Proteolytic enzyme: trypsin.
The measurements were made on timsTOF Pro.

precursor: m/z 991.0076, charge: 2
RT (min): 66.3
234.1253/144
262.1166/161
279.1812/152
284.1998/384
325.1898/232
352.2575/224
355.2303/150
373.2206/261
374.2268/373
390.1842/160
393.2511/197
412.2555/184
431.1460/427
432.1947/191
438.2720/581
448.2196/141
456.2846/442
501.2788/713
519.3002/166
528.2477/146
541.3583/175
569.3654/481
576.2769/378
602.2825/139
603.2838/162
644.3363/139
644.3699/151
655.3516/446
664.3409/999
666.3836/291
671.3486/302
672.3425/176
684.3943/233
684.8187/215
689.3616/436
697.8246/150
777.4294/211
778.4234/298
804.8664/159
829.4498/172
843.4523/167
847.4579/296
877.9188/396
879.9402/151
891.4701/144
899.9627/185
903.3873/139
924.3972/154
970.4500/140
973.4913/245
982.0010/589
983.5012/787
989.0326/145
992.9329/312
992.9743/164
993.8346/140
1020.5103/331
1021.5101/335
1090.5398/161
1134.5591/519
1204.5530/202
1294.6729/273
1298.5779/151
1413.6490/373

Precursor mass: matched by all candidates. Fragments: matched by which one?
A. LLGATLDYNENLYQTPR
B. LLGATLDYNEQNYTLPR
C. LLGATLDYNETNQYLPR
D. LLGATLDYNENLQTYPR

Choice A, LLGATLDYNENLYQTPR.

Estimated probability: 0.99
Ions assigned: 284.1998 b3+, 355.2303 b4+, 373.2206 y3+, 438.2720 b5-H2O+, 456.2846 b5+, 501.2788 y4+, 569.3654 b6+, 664.3409 y5+, 666.3836 b7-H2O+, 684.3943 b7+, 697.8246 y11-H2O++, 777.4294 y6+, 829.4498 b8-H2O+, 847.4579 b8+, 877.9188 y15++, 891.4701 y7+, 982.0010 p-H2O++, 1020.5103 y8+, 1021.5101 y8+ isotope, 1090.5398 b10+, 1134.5591 y9+